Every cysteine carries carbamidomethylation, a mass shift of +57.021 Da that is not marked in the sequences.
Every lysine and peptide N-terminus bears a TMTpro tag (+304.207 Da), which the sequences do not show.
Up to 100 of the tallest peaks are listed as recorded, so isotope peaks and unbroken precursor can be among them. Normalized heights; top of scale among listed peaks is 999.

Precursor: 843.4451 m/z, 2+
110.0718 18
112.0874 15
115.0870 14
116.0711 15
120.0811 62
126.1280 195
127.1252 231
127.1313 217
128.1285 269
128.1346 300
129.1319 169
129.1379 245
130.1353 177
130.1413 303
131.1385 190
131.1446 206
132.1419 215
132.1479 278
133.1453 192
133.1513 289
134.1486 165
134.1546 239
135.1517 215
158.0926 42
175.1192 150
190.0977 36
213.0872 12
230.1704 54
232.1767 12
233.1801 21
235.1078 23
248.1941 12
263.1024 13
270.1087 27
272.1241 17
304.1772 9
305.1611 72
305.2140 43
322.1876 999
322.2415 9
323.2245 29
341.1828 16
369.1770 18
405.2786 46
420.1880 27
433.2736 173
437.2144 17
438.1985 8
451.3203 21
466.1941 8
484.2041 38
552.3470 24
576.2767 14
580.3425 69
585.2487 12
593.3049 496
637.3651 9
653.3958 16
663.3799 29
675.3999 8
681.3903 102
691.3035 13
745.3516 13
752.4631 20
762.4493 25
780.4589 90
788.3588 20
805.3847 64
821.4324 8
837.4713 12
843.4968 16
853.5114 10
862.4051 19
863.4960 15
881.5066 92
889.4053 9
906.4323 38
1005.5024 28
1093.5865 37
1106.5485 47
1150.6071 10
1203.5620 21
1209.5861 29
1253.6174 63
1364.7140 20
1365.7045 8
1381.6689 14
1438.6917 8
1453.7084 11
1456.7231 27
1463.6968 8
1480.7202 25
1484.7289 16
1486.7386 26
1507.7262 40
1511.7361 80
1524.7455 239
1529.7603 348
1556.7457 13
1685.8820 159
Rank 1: QFTVTPDGVDFR - 99%
PTMs: only the fixed ones | Elemental formula: C70[13C]7H117N17[15N]2O23 | Theoretical neutral mass: 1684.8745 Da | Bond coverage: 10 of 11 | Species: Homo sapiens | Neutral mass: 1684.876 Da
Explained peaks:
175.1192: y1
322.1876: y2
437.2144: y3
593.3049: y5
805.3847: y7
906.4323: y8
1005.5024: y9
1106.5485: y10
1253.6174: y11
433.2736: b1
580.3425: b2
681.3903: b3
780.4589: b4
881.5066: b5
1093.5865: b7
1150.6071: b8
1364.7140: b10
158.0926: y1-NH3
304.1772: y2-H2O
305.1611: y2-NH3
420.1880: y3-NH3
576.2767: y5-NH3
691.3035: y6-NH3
788.3588: y7-NH3
889.4053: y8-NH3
663.3799: b3-H2O
762.4493: b4-H2O
863.4960: b5-H2O
405.2786: a1
552.3470: a2
653.3958: a3
752.4631: a4
853.5114: a5
1685.8820: p
213.0872: internal PD
235.1078: internal DF-CO
263.1024: internal DF
270.1087: internal PDG
272.1241: internal DGV
369.1770: internal PDGV
484.2041: internal PDGVD
112.0874: imm(R-NH3)
120.0811: imm(F)
305.2140: intact tag
126.1280: reporter
127.1252: reporter
127.1313: reporter
128.1285: reporter
128.1346: reporter
129.1319: reporter
129.1379: reporter
130.1353: reporter
130.1413: reporter
131.1385: reporter
131.1446: reporter
132.1419: reporter
132.1479: reporter
133.1453: reporter
133.1513: reporter
134.1486: reporter
134.1546: reporter
135.1517: reporter

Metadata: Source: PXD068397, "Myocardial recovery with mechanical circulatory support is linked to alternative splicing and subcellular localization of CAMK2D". The material is from Homo sapiens. Digestion was done with trypsin. Instrument: Q Exactive HF-X. Fragments with a clear isotope pattern were recalculated as singly charged ions.